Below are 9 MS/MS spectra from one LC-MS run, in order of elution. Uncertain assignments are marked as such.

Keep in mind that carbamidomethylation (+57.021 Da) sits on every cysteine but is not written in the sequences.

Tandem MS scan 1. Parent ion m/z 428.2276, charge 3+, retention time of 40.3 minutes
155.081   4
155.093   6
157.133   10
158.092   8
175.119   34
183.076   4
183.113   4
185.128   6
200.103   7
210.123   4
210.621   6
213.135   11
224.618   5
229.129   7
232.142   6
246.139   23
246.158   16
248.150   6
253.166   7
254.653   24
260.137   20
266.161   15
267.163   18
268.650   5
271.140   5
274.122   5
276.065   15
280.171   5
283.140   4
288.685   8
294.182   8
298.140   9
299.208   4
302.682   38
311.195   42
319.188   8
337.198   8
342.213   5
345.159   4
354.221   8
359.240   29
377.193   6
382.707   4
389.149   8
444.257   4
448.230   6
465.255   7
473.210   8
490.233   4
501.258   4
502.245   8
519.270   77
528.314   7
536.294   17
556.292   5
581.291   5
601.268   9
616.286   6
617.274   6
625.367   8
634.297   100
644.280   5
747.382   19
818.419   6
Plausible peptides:
1. HKAQALDCLAR | high
Modified residues: only the fixed ones | Chemical formula: C53H91N19O16S | Share of listed intensity explained: 62% | Species: Ruegeria pomeroyi | Precursor neutral mass: 1281.661 Da
Ion assignments: {"y5": 634.297, "y4": 519.270, "y1": 175.119, "y3": 359.240, "y4^2+": 260.137, "y6": 747.382, "b5": 536.294, "y2": 246.158, "int DC": 276.065, "b2": 266.161, "int AL-CO": 157.133, "b3-H2O": 319.188, "int LDC": 389.149, "b3": 337.198, "y4-NH3": 502.245, "y1-NH3": 158.092, "int AQ": 200.103, "y2-NH3": 229.129, "b4": 465.255, "y5-H2O": 616.286, "b4-NH3": 448.230, "y7": 818.419, "int AL": 185.128, "b2-H2O": 248.150, "y5-NH3": 617.274, "int AQA": 271.140, "b5^2+": 268.650, "y3-NH3": 342.213, "int CL": 274.122, "b4-NH3^2+": 224.618, "y4-H2O": 501.258, "b7^2+": 382.707, "int CLA": 345.159}

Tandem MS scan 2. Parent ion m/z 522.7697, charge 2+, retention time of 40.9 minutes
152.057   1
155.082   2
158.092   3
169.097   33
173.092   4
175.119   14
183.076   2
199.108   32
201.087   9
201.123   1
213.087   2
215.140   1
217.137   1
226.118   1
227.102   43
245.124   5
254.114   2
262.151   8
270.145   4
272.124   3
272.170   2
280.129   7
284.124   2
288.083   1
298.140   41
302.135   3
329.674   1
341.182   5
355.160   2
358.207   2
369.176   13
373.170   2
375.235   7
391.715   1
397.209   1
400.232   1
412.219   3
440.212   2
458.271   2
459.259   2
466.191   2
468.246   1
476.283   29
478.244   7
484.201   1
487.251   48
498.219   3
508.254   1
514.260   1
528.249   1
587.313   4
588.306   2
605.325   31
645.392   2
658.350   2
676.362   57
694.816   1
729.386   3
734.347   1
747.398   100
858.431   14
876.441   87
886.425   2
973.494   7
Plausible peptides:
1. APEAAETLSR | high
Modified residues: none | Chemical formula: C43H73N13O17 | Share of listed intensity explained: 95% | Species: Ruegeria pomeroyi | Precursor neutral mass: 1043.525 Da
Ion assignments: {"y7": 747.398, "y8": 876.441, "y6": 676.362, "y9^2+": 487.251, "int PE": 227.102, "b3": 298.140, "b2": 169.097, "int PE-CO": 199.108, "y5": 605.325, "y4": 476.283, "y8-H2O": 858.431, "y1": 175.119, "b4": 369.176, "int EA": 201.087, "y2": 262.151, "y3": 375.235, "y9-H2O^2+": 478.244, "y9": 973.494, "b3-H2O": 280.129, "y2-NH3": 245.124, "a4": 341.182, "y5-H2O": 587.313, "a3": 270.145, "int EA-CO": 173.092, "a5": 412.219, "y1-NH3": 158.092, "y7-H2O": 729.386, "int AET": 302.135, "int PEAAE": 498.219, "int EAA": 272.124, "y3-NH3": 358.207, "y6-H2O": 658.350, "y4-H2O": 458.271, "b5": 440.212, "int AET-H2O": 284.124, "y4-NH3": 459.259, "int AAET": 373.170, "int EAA-H2O": 254.114, "int EA-H2O": 183.076, "int LS": 201.123, "int TL": 215.140, "prec-NH3^2+": 514.260}

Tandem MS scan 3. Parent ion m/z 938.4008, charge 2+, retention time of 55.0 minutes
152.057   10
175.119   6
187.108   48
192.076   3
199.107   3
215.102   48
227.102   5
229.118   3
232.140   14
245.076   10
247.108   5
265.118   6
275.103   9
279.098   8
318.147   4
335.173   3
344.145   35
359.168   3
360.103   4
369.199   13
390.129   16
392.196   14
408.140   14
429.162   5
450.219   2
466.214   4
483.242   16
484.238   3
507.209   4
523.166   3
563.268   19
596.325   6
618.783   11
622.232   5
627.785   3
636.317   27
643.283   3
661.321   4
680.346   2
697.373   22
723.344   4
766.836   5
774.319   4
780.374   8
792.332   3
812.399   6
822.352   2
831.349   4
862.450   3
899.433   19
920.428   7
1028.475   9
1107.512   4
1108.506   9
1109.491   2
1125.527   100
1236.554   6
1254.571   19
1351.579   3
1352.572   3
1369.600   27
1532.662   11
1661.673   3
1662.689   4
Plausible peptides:
1. DVEYDEPESDTINHGR | high
Modified residues: none | Chemical formula: C77H114N22O33 | Share of listed intensity explained: 80% | Species: Ruegeria pomeroyi | Precursor neutral mass: 1874.787 Da
Ion assignments: {"y10": 1125.527, "a2": 187.108, "b2": 215.102, "b3": 344.145, "y12": 1369.600, "y6": 697.373, "y11": 1254.571, "y8": 899.433, "y10^2+": 563.268, "y4": 483.242, "int EYD-H2O": 390.129, "int EYD": 408.140, "y2": 232.140, "y3": 369.199, "y13": 1532.662, "y11-H2O^2+": 618.783, "int DE": 245.076, "y10-NH3": 1108.506, "y9": 1028.475, "int YD": 279.098, "y1": 175.119, "y5": 596.325, "y11-H2O": 1236.554, "y7": 812.399, "b5": 622.232, "int EP": 227.102, "y13^2+": 766.836, "int PESD": 429.162, "y10-H2O": 1107.512, "b4": 507.209, "y14^2+": 831.349, "y4-NH3": 466.214, "int VE": 229.118, "y11^2+": 627.785, "y12-NH3": 1352.572, "int EP-CO": 199.107, "y12-H2O": 1351.579, "y14-H2O^2+": 822.352, "y8^2+": 450.219, "y6-NH3": 680.346}

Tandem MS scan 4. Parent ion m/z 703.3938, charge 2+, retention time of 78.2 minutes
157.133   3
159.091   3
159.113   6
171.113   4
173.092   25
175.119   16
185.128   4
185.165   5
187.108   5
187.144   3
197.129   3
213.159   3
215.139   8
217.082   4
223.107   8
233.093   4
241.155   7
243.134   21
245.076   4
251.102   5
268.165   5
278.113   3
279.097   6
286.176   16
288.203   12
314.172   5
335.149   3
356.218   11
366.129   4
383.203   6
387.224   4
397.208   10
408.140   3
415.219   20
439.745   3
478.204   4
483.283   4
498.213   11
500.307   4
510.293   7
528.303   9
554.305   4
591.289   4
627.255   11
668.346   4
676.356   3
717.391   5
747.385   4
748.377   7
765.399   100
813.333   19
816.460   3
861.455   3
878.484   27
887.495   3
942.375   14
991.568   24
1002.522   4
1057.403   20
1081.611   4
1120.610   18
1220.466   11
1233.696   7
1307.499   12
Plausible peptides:
1. TALELLPNHEIR | high
Modified residues: none | Chemical formula: C62H104N18O19 | Share of listed intensity explained: 66% | Species: Ruegeria pomeroyi | Precursor neutral mass: 1404.773 Da
Ion assignments: {"y6": 765.399, "y7": 878.484, "b2": 173.092, "y8": 991.568, "int LE": 243.134, "b4": 415.219, "y9": 1120.610, "b3": 286.176, "y1": 175.119, "y2": 288.203, "int LEL": 356.218, "b4-H2O": 397.208, "b5": 528.303, "int LE-CO": 215.139, "y6-NH3": 748.377, "b5-H2O": 510.293, "y10": 1233.696, "y6^2+": 383.203, "int ALE": 314.172, "b3-H2O": 268.165, "a5": 500.307, "int PNHE": 478.204, "y5": 668.346, "int PNHEI": 591.289, "int AL": 185.128, "a4": 387.224, "y4": 554.305, "y6-H2O": 747.385, "y7^2+": 439.745, "y7-NH3": 861.455, "int AL-CO": 157.133}
Another precursor seems to contribute: VSYDEWEYCR (2+), giving b2 187.108, y2 335.149, y3 498.213, y4 627.255, y5 813.333, y6 942.375, y7 1057.403, y8 1220.466, y9 1307.499

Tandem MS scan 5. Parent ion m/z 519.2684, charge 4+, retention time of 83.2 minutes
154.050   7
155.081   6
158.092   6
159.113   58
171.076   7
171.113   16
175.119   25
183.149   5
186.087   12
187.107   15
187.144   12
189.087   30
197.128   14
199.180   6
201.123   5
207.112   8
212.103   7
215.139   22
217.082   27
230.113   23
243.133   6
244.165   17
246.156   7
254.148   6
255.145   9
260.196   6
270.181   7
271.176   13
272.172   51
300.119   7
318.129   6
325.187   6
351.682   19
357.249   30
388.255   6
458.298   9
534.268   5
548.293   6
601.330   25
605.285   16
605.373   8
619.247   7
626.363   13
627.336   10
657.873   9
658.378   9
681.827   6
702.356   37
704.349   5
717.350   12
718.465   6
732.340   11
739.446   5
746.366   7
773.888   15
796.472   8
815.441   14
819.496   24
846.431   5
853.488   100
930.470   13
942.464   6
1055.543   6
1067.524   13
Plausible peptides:
1. GAGITQLASAHHDLPGFEPR | high
Modified residues: none | Chemical formula: C91H140N28O28 | Share of listed intensity explained: 29% | Species: Ruegeria pomeroyi | Precursor neutral mass: 2073.044 Da
Ion assignments: {"y2": 272.172, "y6": 702.356, "y1": 175.119, "int ASA": 230.113, "y6^2+": 351.682, "y14^2+": 773.888, "y7": 815.441, "y8": 930.470, "y9": 1067.524, "y13^2+": 717.350, "b3": 186.087, "y2-NH3": 255.145, "int ASA-H2O": 212.103, "y12^2+": 681.827, "a3": 158.092, "y9^2+": 534.268}
Another precursor seems to contribute: SETLFTPLK (2+), giving b2 217.082, y2 260.196, b3 318.129, y3 357.249, y4 458.298, y7 819.496

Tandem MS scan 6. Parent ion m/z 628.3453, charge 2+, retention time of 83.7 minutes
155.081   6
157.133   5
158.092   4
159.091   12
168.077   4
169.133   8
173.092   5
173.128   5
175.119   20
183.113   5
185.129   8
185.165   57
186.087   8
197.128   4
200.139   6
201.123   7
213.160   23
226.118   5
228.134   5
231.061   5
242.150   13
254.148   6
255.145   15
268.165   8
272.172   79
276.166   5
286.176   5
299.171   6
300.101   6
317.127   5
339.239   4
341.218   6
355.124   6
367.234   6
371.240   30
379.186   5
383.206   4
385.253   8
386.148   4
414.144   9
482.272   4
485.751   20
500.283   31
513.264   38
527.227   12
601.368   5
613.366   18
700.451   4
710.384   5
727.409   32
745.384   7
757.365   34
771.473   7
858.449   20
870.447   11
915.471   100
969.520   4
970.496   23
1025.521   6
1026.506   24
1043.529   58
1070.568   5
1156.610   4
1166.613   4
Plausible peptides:
1. VLQGMNLEVPR | high
Modified residues: none | Chemical formula: C54H94N16O16S | Share of listed intensity explained: 69% | Species: Ruegeria pomeroyi | Precursor neutral mass: 1254.676 Da
Ion assignments: {"y8": 915.471, "y2": 272.172, "y9": 1043.529, "a2": 185.165, "y9-H2O^2+": 513.264, "y6": 727.409, "y4": 500.283, "y3": 371.240, "y9-NH3": 1026.506, "b2": 213.160, "y1": 175.119, "y7": 858.449, "y5": 613.366, "y2-NH3": 255.145, "int LQ": 242.150, "int VP-CO": 169.133, "int QG": 186.087, "int NL-CO": 200.139, "b3": 341.218, "y9-H2O": 1025.521, "int LQG": 299.171, "int QGM": 317.127, "int NL": 228.134, "y6-NH3": 710.384, "y10": 1156.610, "y1-NH3": 158.092, "y4-H2O": 482.272, "int VP": 197.128}
Another precursor seems to contribute: IATVLPCDLPR (2+), giving b2 185.129, b3 286.176, y3 385.253, y6 757.365, y7 870.447, y8 969.520, y9 1070.568

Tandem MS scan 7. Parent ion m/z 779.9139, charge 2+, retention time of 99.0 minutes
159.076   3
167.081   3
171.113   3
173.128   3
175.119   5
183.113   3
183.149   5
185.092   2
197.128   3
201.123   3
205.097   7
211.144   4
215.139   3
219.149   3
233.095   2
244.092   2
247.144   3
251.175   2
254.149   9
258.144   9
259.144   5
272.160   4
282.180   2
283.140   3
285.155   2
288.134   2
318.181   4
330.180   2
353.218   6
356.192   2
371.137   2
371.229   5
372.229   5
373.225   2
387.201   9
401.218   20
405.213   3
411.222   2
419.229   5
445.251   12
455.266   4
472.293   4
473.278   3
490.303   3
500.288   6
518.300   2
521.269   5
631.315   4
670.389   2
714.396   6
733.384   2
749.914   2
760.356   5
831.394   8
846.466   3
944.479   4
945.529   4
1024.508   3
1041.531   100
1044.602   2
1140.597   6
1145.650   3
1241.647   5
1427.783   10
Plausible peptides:
1. FGLTVPLAEADQAAR | high
Modified residues: none | Chemical formula: C69H111N19O22 | Share of listed intensity explained: 69% | Species: Ruegeria pomeroyi | Precursor neutral mass: 1557.813 Da
Ion assignments: {"y10": 1041.531, "b4-H2O": 401.218, "y4": 445.251, "int GLT-H2O": 254.149, "y8": 831.394, "b2": 205.097, "b5-H2O": 500.288, "y11": 1140.597, "y1": 175.119, "y12": 1241.647, "int PL-CO": 183.149, "b4": 419.229, "y10^2+": 521.269, "int GLTV": 371.229, "y7": 760.356, "y9": 944.479, "y6": 631.315, "b3": 318.181, "int GLT": 272.160, "int PL": 211.144, "int VP": 197.128, "int TV": 201.123, "a5": 490.303, "int TV-CO": 173.128, "int GL": 171.113, "y10-NH3": 1024.508, "int LT": 215.139, "int TV-H2O": 183.113, "int PLA": 282.180, "b5": 518.300, "int DQ": 244.092, "int PLAE": 411.222}

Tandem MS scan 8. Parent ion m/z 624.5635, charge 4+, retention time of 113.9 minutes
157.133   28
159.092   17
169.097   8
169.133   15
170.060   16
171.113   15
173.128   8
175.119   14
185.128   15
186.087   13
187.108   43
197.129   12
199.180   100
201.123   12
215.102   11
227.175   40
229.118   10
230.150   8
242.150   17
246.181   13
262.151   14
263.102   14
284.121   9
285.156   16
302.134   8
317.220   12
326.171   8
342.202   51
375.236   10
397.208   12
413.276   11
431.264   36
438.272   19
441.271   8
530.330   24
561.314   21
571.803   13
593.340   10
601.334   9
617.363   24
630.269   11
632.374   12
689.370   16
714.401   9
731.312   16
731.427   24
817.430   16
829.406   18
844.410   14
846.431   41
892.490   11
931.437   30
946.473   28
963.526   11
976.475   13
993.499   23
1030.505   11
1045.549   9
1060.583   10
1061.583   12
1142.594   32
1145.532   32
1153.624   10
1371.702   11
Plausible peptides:
1. IIDVSLTKEEQDMFDNSVNAVK | high
Modified residues: none | Chemical formula: C107H175N27O39S | Share of listed intensity explained: 42% | Species: Ruegeria pomeroyi | Precursor neutral mass: 2494.225 Da
Ion assignments: {"a2": 199.180, "b3": 342.202, "y8": 846.431, "b2": 227.175, "y4": 431.264, "b16-NH3^2+": 931.437, "y6": 617.363, "y5": 530.330, "y9": 993.499, "y8-NH3": 829.406, "int VNA": 285.156, "y2": 246.181, "y9-NH3": 976.475, "y3": 317.220, "b12": 1371.702, "a4": 413.276, "int DVS-H2O": 284.121, "b4": 441.271, "int DVS": 302.134}

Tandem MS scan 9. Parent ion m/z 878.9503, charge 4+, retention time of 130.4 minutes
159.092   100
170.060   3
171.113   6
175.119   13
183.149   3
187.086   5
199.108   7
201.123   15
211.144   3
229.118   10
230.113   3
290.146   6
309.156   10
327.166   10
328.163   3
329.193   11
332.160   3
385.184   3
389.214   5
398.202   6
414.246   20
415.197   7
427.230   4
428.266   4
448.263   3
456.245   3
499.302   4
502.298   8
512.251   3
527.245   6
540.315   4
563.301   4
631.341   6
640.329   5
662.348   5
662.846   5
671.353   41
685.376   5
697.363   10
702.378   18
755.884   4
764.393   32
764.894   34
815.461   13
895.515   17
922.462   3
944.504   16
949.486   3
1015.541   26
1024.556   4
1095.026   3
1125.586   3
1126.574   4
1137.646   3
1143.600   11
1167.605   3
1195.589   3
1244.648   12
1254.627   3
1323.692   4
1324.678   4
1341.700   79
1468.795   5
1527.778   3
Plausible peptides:
1. TPDGIALGQSLAMAETLAERHPEAGLWPADPAAR | low
Precursor neutral mass: 3511.772 Da
Ion assignments: {"W immonium": 159.092, "y4": 414.246, "y1": 175.119, "y7": 697.363, "b2": 199.108, "a2": 171.113, "y17^2+": 922.462, "y5-NH3": 512.251}

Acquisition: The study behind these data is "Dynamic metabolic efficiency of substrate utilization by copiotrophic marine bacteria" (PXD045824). Species in the dataset: Alteromonas macleodii and Ruegeria pomeroyi DSS-3. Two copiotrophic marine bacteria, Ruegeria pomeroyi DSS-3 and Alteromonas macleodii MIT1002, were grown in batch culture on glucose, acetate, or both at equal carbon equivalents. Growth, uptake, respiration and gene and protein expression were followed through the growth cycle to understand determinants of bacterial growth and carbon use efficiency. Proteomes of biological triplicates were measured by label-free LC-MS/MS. Experimental condition: strain: DSS-3; material: cells; medium: glucose + acetate. The digesting enzyme was trypsin. Instrument of acquisition: Orbitrap Fusion.